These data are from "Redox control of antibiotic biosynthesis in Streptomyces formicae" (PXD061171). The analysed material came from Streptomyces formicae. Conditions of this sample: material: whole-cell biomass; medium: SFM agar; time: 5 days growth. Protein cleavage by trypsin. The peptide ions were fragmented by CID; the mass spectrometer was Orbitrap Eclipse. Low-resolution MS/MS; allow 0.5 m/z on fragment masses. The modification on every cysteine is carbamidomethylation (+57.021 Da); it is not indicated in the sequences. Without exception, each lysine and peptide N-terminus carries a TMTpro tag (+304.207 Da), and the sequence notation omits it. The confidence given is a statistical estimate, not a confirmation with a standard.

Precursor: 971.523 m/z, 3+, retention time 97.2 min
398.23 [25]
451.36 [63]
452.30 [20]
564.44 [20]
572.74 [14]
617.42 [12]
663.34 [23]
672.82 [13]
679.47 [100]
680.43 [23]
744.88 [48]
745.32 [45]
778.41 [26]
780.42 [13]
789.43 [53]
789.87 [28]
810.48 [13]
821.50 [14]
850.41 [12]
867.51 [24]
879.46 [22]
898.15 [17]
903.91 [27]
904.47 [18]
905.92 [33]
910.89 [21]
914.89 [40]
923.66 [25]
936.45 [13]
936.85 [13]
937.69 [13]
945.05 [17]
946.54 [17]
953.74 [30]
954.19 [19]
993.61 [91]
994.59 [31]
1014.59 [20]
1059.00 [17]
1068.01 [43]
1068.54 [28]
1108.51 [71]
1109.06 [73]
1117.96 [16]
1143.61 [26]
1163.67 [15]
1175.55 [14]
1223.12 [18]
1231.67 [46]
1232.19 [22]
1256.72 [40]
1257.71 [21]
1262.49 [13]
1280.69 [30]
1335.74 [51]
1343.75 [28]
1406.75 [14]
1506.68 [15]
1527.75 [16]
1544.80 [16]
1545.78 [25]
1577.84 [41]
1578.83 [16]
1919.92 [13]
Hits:
* AGAISYFELSYAGDGINTVDLK, probability 99%
PTMs: only the fixed ones | Chemical formula: C120[13C]14H208N26[15N]4O41 | Explained intensity: 60% | Bonds covered: 16 of 21 | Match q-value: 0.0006 | Protein: Phosphate-binding protein (KY5_3809, A0A291QBG6) | Protein positions: 246-267 | Protein's organism: Streptomyces formicae | Neutral mass: 2911.547 Da | Cleavage: one end was not made by the enzyme
Explained peaks: 679.47 y3; 993.61 y6; 1108.51 b19-H2O 2+; 451.36 y1; 789.43 b12 2+; 1335.74 y10; 744.88 b11-H2O 2+; 1231.67 b21 2+; 1068.01 b18 2+; 1577.84 b12; 1256.72 b9; 994.59 y6 isotope; 1343.75 b10; 903.91 b15 2+; 778.41 y4; 1143.61 b8; 867.51 b6; 680.43 y3 isotope; 879.46 y5; 1257.71 b9 isotope; 452.30 y1 isotope; 564.44 y2; 1014.59 b7; 1117.96 b19 2+; 1578.83 b12 isotope; 1163.67 y8; 1506.68 b11; 1406.75 y11; 1175.55 b20 2+; 780.42 b12-H2O 2+; 1919.92 b16; 617.42 b4